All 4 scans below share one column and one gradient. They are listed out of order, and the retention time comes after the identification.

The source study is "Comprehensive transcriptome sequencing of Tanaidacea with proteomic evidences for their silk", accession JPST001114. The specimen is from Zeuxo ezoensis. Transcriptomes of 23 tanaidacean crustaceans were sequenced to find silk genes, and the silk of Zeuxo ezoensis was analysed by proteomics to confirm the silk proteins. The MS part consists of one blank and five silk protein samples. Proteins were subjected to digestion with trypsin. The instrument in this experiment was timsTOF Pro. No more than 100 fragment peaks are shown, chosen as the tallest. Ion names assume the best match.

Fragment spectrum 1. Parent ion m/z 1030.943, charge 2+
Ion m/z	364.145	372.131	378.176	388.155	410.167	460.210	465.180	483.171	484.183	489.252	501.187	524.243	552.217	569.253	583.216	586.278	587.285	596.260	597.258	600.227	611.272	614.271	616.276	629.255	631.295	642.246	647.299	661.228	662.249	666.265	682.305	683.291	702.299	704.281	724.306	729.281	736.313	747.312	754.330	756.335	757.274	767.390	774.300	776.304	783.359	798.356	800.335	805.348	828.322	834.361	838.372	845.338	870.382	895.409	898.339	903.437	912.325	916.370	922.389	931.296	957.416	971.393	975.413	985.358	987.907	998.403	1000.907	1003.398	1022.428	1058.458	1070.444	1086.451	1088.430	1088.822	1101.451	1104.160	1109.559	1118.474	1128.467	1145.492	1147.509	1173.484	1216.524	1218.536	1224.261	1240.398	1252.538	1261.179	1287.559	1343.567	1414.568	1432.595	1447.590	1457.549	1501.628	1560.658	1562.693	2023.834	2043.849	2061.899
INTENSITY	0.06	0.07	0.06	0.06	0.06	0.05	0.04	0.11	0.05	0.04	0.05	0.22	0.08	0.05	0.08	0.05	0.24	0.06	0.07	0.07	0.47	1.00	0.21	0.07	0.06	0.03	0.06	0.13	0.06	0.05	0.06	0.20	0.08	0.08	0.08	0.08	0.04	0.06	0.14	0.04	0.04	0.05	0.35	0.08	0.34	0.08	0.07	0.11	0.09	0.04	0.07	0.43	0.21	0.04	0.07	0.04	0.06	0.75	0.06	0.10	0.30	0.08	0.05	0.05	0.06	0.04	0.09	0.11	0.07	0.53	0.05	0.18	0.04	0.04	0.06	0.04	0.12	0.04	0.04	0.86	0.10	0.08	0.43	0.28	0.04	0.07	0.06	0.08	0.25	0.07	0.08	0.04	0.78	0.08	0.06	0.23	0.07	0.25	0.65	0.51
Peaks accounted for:
524.243 y4+
611.272 y5+
682.305 y6+
783.359 y7+
870.382 y8+
957.416 y9+
1058.458 y10+
1145.492 y11+
1216.524 y12+
1287.559 y13+
1447.590 y14+
724.306 y14++
1560.658 y15+
975.413 y19++
501.187 b5+
614.271 b6+
774.300 b7+
845.338 b8+
916.370 b9+
1003.398 b10+
1128.467 y11-NH3+
483.171 b5-H2O+
596.260 b6-H2O+
757.274 b7-NH3+
1086.451 b11-H2O+
1173.484 b12-H2O+
1432.595 b15-H2O+
586.278 a6+
1022.428 precursor-NH3++
Best match: (pyro)-QSTSNIC(cam)AASTSSTASFDSR 99%
Retention time: 48.0 min

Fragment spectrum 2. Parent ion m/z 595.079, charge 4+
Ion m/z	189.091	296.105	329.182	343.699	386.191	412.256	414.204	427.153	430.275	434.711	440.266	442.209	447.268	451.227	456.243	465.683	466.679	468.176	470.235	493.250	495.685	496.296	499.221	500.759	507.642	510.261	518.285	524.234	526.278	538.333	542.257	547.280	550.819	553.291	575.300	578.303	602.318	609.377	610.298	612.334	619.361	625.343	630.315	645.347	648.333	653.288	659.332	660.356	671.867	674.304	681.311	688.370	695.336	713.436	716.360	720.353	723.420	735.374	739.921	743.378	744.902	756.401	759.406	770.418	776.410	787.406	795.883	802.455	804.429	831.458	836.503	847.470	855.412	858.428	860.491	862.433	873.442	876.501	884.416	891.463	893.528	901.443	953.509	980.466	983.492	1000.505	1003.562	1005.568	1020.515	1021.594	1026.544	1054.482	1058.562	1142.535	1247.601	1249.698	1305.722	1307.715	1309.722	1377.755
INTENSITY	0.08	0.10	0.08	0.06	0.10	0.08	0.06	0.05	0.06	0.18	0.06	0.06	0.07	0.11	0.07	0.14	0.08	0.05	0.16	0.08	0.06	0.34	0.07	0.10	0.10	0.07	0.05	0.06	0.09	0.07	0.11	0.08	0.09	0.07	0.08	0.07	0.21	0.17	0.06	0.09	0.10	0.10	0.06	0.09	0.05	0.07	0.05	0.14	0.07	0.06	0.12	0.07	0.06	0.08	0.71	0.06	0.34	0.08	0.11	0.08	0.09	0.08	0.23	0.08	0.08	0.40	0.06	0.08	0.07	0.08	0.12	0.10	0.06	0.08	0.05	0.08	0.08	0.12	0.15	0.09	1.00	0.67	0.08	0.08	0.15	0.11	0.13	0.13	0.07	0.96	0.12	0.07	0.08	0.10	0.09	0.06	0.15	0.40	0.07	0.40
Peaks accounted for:
496.296 y4+
609.377 y5+
723.420 y6+
836.503 y7+
893.528 y8+
447.268 y8++
1021.594 y9+
1249.698 y11+
625.343 y11++
1377.755 y13+
831.458 y16++
602.318 b6+
716.360 b7+
787.406 b8+
901.443 b9+
451.227 b9++
1000.505 b10+
500.759 b10++
876.501 y8-NH3+
645.347 y12-NH3++
1058.562 y21-H2O++
440.266 b4-H2O+
884.416 b9-NH3+
983.492 b10-NH3+
688.370 a7+
759.406 a8+
412.256 int IQGL
Best match: SRITSGNANVAGDIQGLNIHLAR 90%
Retention time: 56.0 min

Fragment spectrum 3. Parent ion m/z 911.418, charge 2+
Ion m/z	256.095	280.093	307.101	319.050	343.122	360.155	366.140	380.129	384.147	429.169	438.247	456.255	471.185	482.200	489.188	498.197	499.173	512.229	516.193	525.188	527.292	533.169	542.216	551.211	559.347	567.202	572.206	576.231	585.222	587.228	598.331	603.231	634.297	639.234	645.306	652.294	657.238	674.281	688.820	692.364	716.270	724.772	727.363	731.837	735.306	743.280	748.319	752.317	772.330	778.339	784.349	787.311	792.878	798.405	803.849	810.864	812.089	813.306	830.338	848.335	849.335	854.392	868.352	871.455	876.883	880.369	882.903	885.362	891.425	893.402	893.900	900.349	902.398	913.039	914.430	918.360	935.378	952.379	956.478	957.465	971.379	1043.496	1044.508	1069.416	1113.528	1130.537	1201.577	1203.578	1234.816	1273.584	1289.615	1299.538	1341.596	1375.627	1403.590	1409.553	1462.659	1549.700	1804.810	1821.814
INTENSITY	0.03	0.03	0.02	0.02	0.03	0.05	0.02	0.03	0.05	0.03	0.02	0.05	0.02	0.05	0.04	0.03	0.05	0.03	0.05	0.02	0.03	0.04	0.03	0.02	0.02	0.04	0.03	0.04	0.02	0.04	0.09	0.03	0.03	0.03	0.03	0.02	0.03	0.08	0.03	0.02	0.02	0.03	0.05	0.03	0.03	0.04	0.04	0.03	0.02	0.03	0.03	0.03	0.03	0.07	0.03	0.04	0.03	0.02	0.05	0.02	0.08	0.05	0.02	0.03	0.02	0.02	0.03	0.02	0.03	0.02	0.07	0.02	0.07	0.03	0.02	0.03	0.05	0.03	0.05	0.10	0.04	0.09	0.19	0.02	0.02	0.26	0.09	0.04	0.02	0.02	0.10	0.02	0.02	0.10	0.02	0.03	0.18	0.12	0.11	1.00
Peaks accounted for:
456.255 y4+
527.292 y5+
598.331 y6+
727.363 y7+
798.405 y8+
956.478 y10+
1043.496 y11+
1130.537 y12+
1201.577 y13+
1375.627 y15+
1462.659 y16+
731.837 y16++
1549.700 y17+
810.864 y18++
854.392 y19++
360.155 b4+
752.317 b17++
438.247 y4-H2O+
1113.528 y12-NH3+
256.095 b3-NH3+
343.122 b4-NH3+
429.169 b5-H2O+
516.193 b6-H2O+
603.231 b7-H2O+
674.281 b8-H2O+
848.335 b10-H2O+
849.335 b10-NH3+
935.378 b11-H2O+
902.398 precursor-H2O++
1821.814 precursor+
Best match: NSASSSSASSSAAEAAHTAK 99%
Retention time: 9.7 min

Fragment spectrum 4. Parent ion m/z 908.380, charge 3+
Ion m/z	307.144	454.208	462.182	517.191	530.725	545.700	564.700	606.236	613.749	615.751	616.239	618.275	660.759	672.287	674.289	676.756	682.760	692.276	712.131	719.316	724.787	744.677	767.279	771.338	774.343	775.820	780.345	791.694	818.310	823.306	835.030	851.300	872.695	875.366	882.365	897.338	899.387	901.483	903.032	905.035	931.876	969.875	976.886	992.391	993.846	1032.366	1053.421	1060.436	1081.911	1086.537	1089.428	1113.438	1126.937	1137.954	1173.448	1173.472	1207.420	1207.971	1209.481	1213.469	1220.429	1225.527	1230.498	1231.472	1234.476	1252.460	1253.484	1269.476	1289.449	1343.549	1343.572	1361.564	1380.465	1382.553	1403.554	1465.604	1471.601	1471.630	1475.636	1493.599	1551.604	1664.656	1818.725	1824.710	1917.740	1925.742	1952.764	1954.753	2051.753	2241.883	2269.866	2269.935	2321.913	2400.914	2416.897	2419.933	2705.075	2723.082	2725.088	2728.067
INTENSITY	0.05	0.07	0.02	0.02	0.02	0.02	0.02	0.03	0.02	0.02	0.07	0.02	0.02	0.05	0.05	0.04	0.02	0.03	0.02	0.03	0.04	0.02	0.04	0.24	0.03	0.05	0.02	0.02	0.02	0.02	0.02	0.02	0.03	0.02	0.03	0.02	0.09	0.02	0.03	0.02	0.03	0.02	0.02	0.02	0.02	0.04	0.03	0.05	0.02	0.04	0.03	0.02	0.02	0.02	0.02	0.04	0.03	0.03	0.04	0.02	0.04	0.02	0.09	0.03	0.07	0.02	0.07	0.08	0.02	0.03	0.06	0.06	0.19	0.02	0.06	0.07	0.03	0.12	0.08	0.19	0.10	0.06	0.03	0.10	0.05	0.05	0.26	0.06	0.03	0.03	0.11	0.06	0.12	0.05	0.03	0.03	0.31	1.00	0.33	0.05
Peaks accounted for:
307.144 y2+
454.208 y3+
674.289 y5+
771.338 y6+
899.387 y7+
1173.472 y9+
1230.498 y10+
615.751 y10++
1343.572 y11+
672.287 y11++
1471.630 y12+
1032.366 b9+
1089.428 b10+
1252.460 b11+
1493.599 b13+
775.820 b14++
1664.656 b15+
1824.710 b16+
1952.764 b17+
976.886 b17++
2269.935 b20+
882.365 y7-NH3+
1213.469 y10-NH3+
1234.476 b11-H2O+
1126.937 b20-NH3++
1465.604 a13+
2241.883 a20+
2723.082 precursor+
Best match: C(cam)NKPAGDEC(cam)GYQLGNC(cam)QPGYFC(cam)K 99%
Retention time: 43.2 min